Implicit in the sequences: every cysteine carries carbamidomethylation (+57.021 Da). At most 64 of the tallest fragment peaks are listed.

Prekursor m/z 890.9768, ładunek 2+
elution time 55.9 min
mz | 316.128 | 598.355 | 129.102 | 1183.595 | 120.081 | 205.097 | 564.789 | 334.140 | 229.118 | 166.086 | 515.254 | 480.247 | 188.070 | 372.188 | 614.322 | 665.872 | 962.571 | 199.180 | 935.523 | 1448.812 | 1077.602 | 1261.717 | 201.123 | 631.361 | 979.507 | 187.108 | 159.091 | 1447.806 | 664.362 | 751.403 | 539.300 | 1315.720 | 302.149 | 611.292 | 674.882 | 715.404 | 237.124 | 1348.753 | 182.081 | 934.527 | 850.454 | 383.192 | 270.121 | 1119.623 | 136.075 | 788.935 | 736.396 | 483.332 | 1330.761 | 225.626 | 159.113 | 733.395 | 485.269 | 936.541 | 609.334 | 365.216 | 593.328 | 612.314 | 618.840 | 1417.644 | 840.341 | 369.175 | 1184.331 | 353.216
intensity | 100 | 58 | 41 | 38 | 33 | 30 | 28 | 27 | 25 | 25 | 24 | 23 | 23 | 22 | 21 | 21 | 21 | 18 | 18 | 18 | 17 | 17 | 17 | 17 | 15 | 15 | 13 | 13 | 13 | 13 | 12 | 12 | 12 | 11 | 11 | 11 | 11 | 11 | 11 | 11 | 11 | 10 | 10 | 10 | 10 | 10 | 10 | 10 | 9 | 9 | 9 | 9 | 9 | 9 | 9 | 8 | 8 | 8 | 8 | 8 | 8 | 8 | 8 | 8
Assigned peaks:
m/z 205.097: y1 +W
m/z 334.140: y2 +E
m/z 1183.595: y11
m/z 483.332: b4
m/z 598.355: b5 +D
m/z 962.571: b9
m/z 1077.602: b10 +D
m/z 539.300: b10^2+
m/z 1261.717: b12 +LA
m/z 631.361: b12^2+
m/z 1348.753: b13 +S
m/z 674.882: b13^2+
m/z 1447.806: b14 +V
m/z 788.935: b15^2+ +E
m/z 316.128: y2-H2O
m/z 665.872: b13-H2O^2+
m/z 715.404: b14-H2O^2+
m/z 199.180: a2
m/z 159.113: internal SV-CO
m/z 187.108: internal SV
m/z 201.123: internal ID-CO
m/z 229.118: internal ID
m/z 365.216: internal PPGI
m/z 372.188: internal KQD
m/z 383.192: internal PGID
m/z 480.247: internal PPGID
m/z 485.269: internal LKQD
m/z 593.328: internal PPGIDL
m/z 159.091: imm(W)
m/z 1448.812: b14 iso1
Call: LLKQDPPGIDLASVEW - near certain, 99%
Mods: none; Chemical formula: C82H129N19O25; Theoretical neutral mass: 1779.9407 Da; Precursor mass error: -0.9 ppm; Explained intensity: 57%; Backbone bonds with an ion: 8 of 15; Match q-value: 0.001; Protein match: Probable ATP-dependent RNA helicase DDX52 (DDX52, Q9Y2R4); Location: 299-314; Measured neutral mass: 1779.939 Da; Order not shown by the fragments: L1-Q4, P6-I9, L11-A12

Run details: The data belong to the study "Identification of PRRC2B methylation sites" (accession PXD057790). Origin (species): Homo sapiens. Sample details: strain: HEK 293T; extract: chymotrypsin digest. The protease here was chymotrypsin. Mass spectrometer Q Exactive, fragmentation HCD.